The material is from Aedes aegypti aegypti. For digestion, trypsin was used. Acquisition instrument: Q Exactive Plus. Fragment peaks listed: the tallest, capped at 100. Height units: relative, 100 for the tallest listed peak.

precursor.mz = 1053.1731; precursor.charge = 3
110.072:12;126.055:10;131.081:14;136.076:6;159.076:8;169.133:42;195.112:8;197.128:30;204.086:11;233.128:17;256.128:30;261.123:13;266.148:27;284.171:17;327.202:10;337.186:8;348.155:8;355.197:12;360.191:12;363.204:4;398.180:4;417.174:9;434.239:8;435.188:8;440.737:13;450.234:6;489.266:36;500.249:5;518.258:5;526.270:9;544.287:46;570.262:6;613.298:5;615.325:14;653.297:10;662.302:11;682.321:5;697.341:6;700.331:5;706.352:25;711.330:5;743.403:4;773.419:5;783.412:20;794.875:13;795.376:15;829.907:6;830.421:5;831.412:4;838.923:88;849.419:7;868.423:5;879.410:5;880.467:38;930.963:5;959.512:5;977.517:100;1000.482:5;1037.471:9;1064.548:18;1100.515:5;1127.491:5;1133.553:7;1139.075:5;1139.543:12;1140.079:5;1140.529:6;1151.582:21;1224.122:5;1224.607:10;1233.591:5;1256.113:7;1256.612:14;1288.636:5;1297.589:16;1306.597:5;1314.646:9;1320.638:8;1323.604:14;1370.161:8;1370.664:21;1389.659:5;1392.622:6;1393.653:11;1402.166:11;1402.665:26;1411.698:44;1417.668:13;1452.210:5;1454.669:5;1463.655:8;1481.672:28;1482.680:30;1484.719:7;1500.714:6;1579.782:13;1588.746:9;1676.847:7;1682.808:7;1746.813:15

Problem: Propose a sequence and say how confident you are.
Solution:
1. SAPVYESM(ox)RPYPSPPAPYSSPPPAAPYHK (confidence 0.99)

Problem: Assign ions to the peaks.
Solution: imm. H = 110.07; a2 = 131.08; imm. Y = 136.08; b2 = 159.08; int. PV-CO = 169.13; int. PP = 195.11; int. PV = 197.13; int. PY-CO = 233.13; b3 = 256.13; int. PY = 261.12; int. PPA = 266.15; y2 = 284.17; a4 = 327.20; b4-H2O = 337.19; int. YPS = 348.16; b4 = 355.20; int. PVY = 360.19; int. PPAP = 363.20; int. PYH = 398.18; int. PPPAA = 434.24; int. PYSS = 435.19; y8++ = 440.74; int. PSPPA = 450.23; y9++ = 489.27; b5-H2O = 500.25; b5 = 518.26; y4 = 544.29; int. PPAPYS = 613.30; y5 = 615.33; y13-H2O++ = 697.34; y13++ = 706.35; y7 = 783.41; y16++ = 838.92; y8 = 880.47; y18++ = 930.96; y9 = 977.52; y27+++ = 1000.48; b9 = 1037.47; y10 = 1064.55; y21++ = 1139.08; y11 = 1151.58; b11-CH4SO = 1233.59; y23++ = 1256.11; y23++ iso1 = 1256.61; y24-CH4SO++ = 1288.64; b11 = 1297.59; y12 = 1314.65; y24++ = 1320.64; y25-CH4SO++ = 1370.16; y25-CH4SO++ iso1 = 1370.66; y25-NH3++ = 1393.65; y25++ = 1402.17; y25++ iso1 = 1402.67; y13 = 1411.70; b13-CH4SO = 1417.67; b13-H2O = 1463.66; b13 = 1481.67; b13 iso1 = 1482.68; y15 = 1579.78; y16 = 1676.85; b16-CH4SO = 1682.81; b16 = 1746.81